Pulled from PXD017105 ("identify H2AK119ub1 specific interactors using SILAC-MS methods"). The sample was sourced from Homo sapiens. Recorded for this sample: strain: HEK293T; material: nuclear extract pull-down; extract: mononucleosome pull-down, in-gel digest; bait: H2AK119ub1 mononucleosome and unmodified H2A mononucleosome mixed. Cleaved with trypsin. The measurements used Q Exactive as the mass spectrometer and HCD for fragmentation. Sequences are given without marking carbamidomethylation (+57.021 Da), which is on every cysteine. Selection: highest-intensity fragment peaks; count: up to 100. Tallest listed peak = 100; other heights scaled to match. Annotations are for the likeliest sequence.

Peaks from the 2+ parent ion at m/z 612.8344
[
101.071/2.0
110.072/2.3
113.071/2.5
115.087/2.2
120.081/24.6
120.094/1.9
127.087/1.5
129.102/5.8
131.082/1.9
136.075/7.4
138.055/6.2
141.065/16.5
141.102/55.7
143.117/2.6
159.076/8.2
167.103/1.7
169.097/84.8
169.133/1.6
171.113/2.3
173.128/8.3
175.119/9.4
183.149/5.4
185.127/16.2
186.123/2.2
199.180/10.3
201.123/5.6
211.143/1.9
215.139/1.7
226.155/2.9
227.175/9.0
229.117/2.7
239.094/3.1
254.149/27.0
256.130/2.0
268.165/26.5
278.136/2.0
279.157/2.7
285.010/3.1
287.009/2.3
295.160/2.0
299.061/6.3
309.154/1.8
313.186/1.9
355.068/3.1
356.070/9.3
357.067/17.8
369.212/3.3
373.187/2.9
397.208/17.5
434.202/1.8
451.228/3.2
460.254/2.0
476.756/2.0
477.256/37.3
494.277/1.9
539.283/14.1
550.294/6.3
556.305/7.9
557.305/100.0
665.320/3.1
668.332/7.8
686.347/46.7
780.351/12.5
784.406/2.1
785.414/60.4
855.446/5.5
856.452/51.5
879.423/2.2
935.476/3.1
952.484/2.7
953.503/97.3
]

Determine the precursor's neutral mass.
1223.654 Da, i.e. (m/z − 1.00728) × 2.

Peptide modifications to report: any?
Yes. On the peptide: a heavy SILAC label on R11.

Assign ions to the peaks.
101.07 imm. Q | 120.08 imm. F | 131.08 a(2) | 141.07 b(2)-H2O | 141.10 internal-PA-CO | 143.12 internal-AV-CO | 159.08 b(2) | 169.10 internal-PA | 171.11 internal-AV | 183.15 internal-LP-CO | 185.13 y(1) | 201.12 internal-VE-CO | 211.14 internal-LP | 215.14 internal-TL | 229.12 internal-VE | 254.15 b(3)-H2O | 268.17 internal-PAV | 313.19 y(2) | 369.21 b(4) | 373.19 internal-PFQ | 397.21 internal-PAVE | 460.25 y(3) | 477.26 y(8)²⁺ | 557.31 y(4) | 668.33 y(5)-H2O | 686.35 y(5) | 785.41 y(6) | 856.45 y(7) | 953.50 y(8)

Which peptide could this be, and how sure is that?
GTLPAVEPFQR[Label:13C(6)15N(4)]
Match probability: 0.99